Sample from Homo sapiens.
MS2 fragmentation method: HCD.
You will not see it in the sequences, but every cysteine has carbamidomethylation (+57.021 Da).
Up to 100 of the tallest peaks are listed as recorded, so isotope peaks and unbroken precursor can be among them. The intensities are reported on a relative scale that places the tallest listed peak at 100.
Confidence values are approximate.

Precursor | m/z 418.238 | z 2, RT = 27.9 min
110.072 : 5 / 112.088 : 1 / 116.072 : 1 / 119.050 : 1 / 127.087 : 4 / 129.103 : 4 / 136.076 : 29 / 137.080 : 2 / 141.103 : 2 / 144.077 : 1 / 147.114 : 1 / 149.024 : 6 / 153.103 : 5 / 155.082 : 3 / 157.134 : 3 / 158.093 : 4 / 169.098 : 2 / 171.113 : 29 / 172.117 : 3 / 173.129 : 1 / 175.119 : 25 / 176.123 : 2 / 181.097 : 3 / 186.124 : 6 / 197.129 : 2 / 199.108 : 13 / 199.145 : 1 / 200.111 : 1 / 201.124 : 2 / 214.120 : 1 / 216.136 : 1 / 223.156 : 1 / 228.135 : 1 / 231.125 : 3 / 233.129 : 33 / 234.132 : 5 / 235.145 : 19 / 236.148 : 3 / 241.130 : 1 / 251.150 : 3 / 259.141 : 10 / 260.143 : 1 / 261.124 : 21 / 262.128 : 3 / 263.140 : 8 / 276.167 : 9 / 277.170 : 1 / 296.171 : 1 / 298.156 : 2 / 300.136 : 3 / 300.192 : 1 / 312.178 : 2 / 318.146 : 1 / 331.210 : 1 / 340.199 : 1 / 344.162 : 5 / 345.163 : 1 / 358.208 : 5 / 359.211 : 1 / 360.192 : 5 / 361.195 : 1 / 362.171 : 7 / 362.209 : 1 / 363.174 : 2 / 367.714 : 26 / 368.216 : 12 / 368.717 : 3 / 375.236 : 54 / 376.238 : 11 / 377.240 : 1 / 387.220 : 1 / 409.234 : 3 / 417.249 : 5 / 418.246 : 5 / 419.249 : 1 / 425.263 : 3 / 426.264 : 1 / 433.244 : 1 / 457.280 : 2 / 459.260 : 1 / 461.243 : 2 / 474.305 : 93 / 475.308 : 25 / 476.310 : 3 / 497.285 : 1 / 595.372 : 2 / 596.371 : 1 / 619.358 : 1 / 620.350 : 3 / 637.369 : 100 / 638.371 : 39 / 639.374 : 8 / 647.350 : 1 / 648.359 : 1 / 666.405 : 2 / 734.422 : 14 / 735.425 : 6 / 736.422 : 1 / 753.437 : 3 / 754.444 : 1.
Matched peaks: [(175.12, "y(1)"), (276.17, "y(2)"), (375.24, "y(3)"), (474.31, "y(4)"), (637.37, "y(5)"), (734.42, "y(6)"), (367.71, "y(6)^2"), (199.11, "b(2)"), (362.17, "b(3)"), (461.24, "b(4)"), (158.09, "y(1)-NH3"), (259.14, "y(2)-NH3"), (358.21, "y(3)-NH3"), (457.28, "y(4)-NH3"), (619.36, "y(5)-H2O"), (181.10, "b(2)-H2O"), (344.16, "b(3)-H2O"), (171.11, "a(2)"), (433.24, "a(4)"), (409.23, "precursor-H2O^2"), (173.13, "internal VT-CO"), (199.15, "internal VV"), (201.12, "internal VT"), (233.13, "internal PY-CO"), (235.15, "internal YV-CO"), (261.12, "internal PY"), (263.14, "internal YV"), (300.19, "internal VVT"), (360.19, "internal PYV"), (362.21, "internal YVV"), (459.26, "internal PYVV"), (112.09, "imm(R-NH3)"), (136.08, "imm(Y)"), (137.08, "imm(Y) isotope"), (172.12, "a(2) isotope"), (176.12, "y(1) isotope"), (200.11, "b(2) isotope"), (234.13, "internal PY-CO isotope"), (236.15, "internal YV-CO isotope"), (260.14, "y(2)-NH3 isotope"), (262.13, "internal PY isotope"), (277.17, "y(2) isotope"), (345.16, "b(3)-H2O isotope"), (359.21, "y(3)-NH3 isotope"), (361.20, "internal PYV isotope"), (363.17, "b(3) isotope"), (368.22, "y(6)^2 isotope"), (368.72, "y(6)^2 2nd isotope"), (376.24, "y(3) isotope"), (377.24, "y(3) 2nd isotope"), (475.31, "y(4) isotope"), (476.31, "y(4) 2nd isotope"), (638.37, "y(5) isotope"), (639.37, "y(5) 2nd isotope"), (735.43, "y(6) isotope")]
First choice: TPYVVTR
How sure: confident, 99%
Chemical formula: C38H62N10O11; Theoretical neutral mass: 834.4600 Da; Share of listed intensity explained: 87%; Backbone bonds with an ion: 6 of 6; Order taken from the database: none